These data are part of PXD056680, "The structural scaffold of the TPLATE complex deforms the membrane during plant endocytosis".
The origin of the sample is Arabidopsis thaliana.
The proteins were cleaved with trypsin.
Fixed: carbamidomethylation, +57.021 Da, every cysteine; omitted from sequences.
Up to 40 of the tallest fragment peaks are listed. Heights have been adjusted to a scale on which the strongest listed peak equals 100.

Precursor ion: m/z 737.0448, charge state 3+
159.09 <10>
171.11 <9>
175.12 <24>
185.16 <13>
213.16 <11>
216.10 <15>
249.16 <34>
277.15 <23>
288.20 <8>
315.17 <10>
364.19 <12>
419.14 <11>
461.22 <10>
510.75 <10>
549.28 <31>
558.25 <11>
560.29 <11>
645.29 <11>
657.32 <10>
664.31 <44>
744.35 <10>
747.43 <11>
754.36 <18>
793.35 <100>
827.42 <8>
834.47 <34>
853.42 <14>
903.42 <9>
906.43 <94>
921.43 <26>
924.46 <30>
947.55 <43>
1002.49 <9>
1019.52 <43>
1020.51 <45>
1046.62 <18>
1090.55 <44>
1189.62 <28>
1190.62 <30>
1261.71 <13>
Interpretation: LYSPTSSNAVVAILEDCTIR [0.99]
Modified residues: only the fixed ones
Elemental formula: C95H157N25O33S
Monoisotopic mass: 2208.1096 Da
Error: +1.3 ppm
Matched intensity: 61%
Peptide ends: one end was not made by the enzyme
Ion assignments: 175.12 y1 +R, 288.20 y2 +I, 549.28 y4 +CT, 664.31 y5 +D, 793.35 y6 +E, 906.43 y7 +L, 1019.52 y8 +I, 1090.55 y9 +A, 1189.62 y10 +V, 277.15 b2 +LY, 364.19 b3 +S, 921.43 b9, 903.42 b9-H2O, 1002.49 b10-H2O, 249.16 a2, 171.11 internal AV, 558.25 internal PTSSNA, 1190.62 y10 isotope